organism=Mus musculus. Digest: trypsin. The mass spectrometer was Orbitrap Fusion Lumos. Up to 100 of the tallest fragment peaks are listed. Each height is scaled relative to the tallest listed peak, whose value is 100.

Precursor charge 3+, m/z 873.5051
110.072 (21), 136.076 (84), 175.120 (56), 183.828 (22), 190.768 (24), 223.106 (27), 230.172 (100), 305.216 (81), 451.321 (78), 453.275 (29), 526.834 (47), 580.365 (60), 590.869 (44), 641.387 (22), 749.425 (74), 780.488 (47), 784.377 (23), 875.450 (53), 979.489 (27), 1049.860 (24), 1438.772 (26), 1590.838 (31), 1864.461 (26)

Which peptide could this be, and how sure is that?
[TMTpro]-SLK[TMTpro]DQTTDLNNSLEK[TMTpro]
Reliability: very high, 99%

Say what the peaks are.
305.22 -> intact tag; 451.32 -> y(1); 749.43 -> b(8)^2+; 580.37 -> y(2); 526.83 -> b(4)^2+; 780.49 -> y(4); 590.87 -> b(5)^2+; 1438.77 -> y(10); 641.39 -> b(6)^2+

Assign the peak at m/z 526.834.
For m/z 526.834, the assignment is b(4)^2+: the first 4 residues (SLKD), charge 2+.